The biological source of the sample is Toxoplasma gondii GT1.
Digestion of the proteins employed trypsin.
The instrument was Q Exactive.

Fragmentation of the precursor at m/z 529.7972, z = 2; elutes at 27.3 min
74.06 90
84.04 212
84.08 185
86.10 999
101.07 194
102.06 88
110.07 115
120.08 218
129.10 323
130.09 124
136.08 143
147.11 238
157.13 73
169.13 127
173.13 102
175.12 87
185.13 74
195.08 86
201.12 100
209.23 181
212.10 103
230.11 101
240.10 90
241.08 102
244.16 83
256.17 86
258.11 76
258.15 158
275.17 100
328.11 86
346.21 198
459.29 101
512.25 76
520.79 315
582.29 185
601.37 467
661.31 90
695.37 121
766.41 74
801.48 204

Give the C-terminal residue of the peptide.
Lysine, written K.

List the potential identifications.
1. QESLAALAQK (confident, 99%)

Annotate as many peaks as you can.
- 147.11: y1
- 275.17: y2
- 346.21: y3
- 459.29: y4
- 601.37: y6
- 801.48: y8
- 258.11: b2
- 129.10: y1-H2O
- 130.09: y1-NH3
- 258.15: y2-NH3
- 240.10: b2-H2O
- 241.08: b2-NH3
- 328.11: b3-NH3
- 582.29: b6-H2O
- 695.37: b7-H2O
- 766.41: b8-H2O
- 101.07: a1
- 230.11: a2
- 520.79: parent-H2O++
- 157.13: internal LA-CO
- 173.13: internal SL-CO
- 185.13: internal LA
- 201.12: internal SL
- 256.17: internal LAA
- 84.04: imm E-H2O
- 84.08: imm K-NH3
- 86.10: imm L/I
- 102.06: imm E

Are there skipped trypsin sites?
No.

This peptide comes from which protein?
Thioredoxin domain-containing protein (TGGT1_269950, S7V464), residues 685 to 694.

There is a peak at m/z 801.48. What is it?
Peak at m/z 801.48, assigned y8: the last 8 residues (SLAALAQK), charge 1+.